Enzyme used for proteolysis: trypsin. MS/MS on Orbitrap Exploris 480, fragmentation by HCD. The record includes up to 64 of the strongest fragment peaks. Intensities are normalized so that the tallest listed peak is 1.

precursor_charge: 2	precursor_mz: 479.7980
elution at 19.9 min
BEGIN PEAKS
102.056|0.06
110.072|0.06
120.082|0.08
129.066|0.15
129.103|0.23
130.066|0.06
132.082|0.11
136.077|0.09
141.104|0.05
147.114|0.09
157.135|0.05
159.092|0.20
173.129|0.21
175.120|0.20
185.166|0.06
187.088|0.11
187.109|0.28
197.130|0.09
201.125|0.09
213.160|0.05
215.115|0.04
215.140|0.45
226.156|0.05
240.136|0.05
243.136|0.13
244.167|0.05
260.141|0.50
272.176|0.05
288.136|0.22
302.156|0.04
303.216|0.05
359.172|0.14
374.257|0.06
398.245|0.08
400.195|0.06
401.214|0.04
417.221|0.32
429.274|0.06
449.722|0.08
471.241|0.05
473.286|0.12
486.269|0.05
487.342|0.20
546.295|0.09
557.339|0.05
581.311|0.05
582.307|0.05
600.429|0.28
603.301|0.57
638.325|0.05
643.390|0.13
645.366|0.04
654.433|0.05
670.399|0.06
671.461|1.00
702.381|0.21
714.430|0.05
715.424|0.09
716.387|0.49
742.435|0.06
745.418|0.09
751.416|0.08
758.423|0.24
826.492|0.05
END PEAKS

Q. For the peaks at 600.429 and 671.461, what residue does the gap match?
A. The gap equals 71.032 and corresponds to alanine (A), which has a residue mass of 71.037.

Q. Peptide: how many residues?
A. The peptide has 8 residues.

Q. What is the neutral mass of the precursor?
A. From (m/z − 1.00728) × 2 we get 957.581 Da.

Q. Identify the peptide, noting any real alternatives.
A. TWAILAKR
Conf.: near certain

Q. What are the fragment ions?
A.
159.092: imm. W
175.120: y1
244.167: y4(2+)
260.141: a2
288.136: b2
303.216: y2
359.172: b3
374.257: y3
429.274: y7(2+)
487.342: y4
600.429: y5
654.433: y6-17
671.461: y6

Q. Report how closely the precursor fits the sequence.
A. Taking 479.7953 as the calculated m/z, the error equals +5.7 ppm.

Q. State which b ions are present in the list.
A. b2 and b3.

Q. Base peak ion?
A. The signal at m/z 671.461 is annotated y6: the last 6 residues (AILAKR), charge 1+.

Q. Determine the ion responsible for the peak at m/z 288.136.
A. The peak at m/z 288.136 is b2: the first 2 residues (TW), charge 1+.